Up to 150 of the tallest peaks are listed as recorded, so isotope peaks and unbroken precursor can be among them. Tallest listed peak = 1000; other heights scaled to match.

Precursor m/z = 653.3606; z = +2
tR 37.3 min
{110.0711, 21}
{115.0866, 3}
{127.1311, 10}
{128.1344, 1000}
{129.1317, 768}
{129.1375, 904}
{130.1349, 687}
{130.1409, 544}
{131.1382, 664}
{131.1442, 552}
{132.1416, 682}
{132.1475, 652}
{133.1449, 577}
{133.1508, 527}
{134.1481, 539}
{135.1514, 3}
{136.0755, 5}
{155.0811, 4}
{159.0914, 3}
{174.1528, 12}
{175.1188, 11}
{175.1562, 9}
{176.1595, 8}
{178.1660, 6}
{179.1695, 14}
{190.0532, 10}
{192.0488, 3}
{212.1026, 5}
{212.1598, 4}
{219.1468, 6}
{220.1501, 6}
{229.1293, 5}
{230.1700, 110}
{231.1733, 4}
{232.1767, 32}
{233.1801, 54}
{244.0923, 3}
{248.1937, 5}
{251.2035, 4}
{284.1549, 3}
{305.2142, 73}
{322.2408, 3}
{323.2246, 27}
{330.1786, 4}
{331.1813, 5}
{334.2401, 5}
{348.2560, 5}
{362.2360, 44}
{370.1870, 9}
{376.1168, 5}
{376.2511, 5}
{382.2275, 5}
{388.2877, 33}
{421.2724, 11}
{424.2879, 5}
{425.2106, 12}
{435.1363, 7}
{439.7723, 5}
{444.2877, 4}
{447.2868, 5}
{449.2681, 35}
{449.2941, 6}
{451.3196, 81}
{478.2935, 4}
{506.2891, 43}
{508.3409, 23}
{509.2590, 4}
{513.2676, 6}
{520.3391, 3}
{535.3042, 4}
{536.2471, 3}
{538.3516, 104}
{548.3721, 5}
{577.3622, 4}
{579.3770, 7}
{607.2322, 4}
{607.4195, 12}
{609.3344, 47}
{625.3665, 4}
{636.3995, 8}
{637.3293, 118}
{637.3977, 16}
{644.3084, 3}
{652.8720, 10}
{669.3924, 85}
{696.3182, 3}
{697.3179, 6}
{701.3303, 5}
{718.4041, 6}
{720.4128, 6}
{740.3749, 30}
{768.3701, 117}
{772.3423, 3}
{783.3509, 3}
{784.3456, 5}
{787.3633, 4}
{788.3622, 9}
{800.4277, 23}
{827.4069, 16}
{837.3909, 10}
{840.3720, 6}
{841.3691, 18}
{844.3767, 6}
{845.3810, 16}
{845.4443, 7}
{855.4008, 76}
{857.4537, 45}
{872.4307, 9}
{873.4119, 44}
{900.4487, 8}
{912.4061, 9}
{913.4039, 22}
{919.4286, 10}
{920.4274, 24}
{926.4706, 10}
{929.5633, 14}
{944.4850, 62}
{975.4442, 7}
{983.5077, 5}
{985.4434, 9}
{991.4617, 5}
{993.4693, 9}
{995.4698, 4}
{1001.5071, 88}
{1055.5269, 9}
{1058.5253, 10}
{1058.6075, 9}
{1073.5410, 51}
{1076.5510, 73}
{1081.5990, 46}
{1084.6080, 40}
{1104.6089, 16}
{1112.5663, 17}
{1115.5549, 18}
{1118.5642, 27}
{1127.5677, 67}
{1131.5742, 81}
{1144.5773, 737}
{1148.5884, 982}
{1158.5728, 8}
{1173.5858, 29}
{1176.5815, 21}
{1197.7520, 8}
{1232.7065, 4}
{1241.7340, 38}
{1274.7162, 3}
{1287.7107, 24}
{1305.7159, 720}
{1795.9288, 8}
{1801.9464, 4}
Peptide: (tmtpro)-GSGMMSK(tmtpro)
Confidence in the match: high
Share of listed intensity explained: 75%
Backbone bonds with an ion: 6 of 6
From protein: Calretinin (Calb2, P47728)
Location: 54-60
Protein's organism: Rattus norvegicus
Assigned peaks: 451.32 (y1); 538.35 (y2); 669.39 (y3); 800.43 (y4); 857.45 (y5); 944.49 (y6); 362.24 (b1); 449.27 (b2); 506.29 (b3); 637.33 (b4); 768.37 (b5); 855.40 (b6); 520.34 (y2-H2O); 926.47 (y6-H2O); 837.39 (b6-H2O); 334.24 (a1); 421.27 (a2); 478.29 (a3); 609.33 (a4); 740.37 (a5); 827.41 (a6); 1305.72 (precursor); 305.21 (whole tag); 127.13 (reporter ion); 128.13 (reporter ion); 129.13 (reporter ion); 129.14 (reporter ion); 130.13 (reporter ion); 130.14 (reporter ion); 131.14 (reporter ion); 131.14 (reporter ion); 132.14 (reporter ion); 132.15 (reporter ion); 133.14 (reporter ion); 133.15 (reporter ion); 134.15 (reporter ion); 135.15 (reporter ion)

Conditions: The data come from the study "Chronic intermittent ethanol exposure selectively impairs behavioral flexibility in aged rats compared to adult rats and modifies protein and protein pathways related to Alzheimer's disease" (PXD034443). This sample is of Rattus norvegicus origin. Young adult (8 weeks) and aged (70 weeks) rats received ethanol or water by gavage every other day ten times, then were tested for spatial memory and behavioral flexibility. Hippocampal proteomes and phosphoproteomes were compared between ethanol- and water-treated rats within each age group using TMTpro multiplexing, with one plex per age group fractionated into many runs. Sample details: material: hippocampus; time: aged (70 weeks old at start); tmt mix: ethanol gavage and water gavage rats; fraction: 10. The protein sample was treated with trypsin for digestion. Spectrometer: Q Exactive HF.